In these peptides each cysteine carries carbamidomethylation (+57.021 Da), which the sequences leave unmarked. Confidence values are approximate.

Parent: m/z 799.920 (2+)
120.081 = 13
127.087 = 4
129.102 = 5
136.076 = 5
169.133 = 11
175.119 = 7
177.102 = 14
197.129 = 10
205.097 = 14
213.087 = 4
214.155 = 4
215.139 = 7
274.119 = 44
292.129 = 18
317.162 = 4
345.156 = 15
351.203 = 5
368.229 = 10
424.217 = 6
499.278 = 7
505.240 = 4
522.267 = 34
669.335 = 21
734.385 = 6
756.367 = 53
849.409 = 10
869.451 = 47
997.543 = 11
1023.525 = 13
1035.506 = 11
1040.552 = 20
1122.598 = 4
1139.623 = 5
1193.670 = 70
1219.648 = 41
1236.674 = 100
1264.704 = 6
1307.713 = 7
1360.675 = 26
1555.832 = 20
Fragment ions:
m/z 175.119: y1 +R
m/z 522.267: y4 +PYS
m/z 669.335: y5 +F
m/z 756.367: y6 +S
m/z 869.451: y7 +L
m/z 1040.552: y8 +K[+43.0058]
m/z 1139.623: y9 +V
m/z 1236.674: y10 +P
m/z 1307.713: y11 +A
m/z 205.097: b2 +GF
m/z 292.129: b3 +S
m/z 505.240: y4-NH3
m/z 1023.525: y8-NH3
m/z 1122.598: y9-NH3
m/z 1219.648: y10-NH3
m/z 274.119: b3-H2O
m/z 345.156: b4-H2O
m/z 177.102: a2
m/z 169.133: internal PV-CO
m/z 197.129: internal PV
m/z 368.229: internal PVK[+43.0058]
m/z 120.081: imm(F)
m/z 136.076: imm(Y)
Match: GFSAPVK[+43.0058]LSFPYSR
P(correct): 0.90
PTMs: carbamylation on K7 | Elemental formula: C75H111N19O20 | Monoisotopic mass: 1597.8253 Da | Share of listed intensity explained: 71% | Backbone bonds with an ion: 10 of 13 | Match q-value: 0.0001 | Neutral mass: 1597.825 Da

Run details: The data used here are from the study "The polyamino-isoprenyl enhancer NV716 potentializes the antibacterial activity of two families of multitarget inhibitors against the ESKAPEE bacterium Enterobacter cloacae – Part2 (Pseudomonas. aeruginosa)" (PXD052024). organism=Pseudomonas aeruginosa BWHPSA046. Experimental condition: strain: PAO1; material: total cell lysate; extract: streptavidin enrichment of desthiobiotin-clicked proteins. The proteins underwent trypsin digestion. Measured on Q Exactive Plus. The peak lists were processed by MaxQuant, which moves fragments of known charge to their 1+ m/z.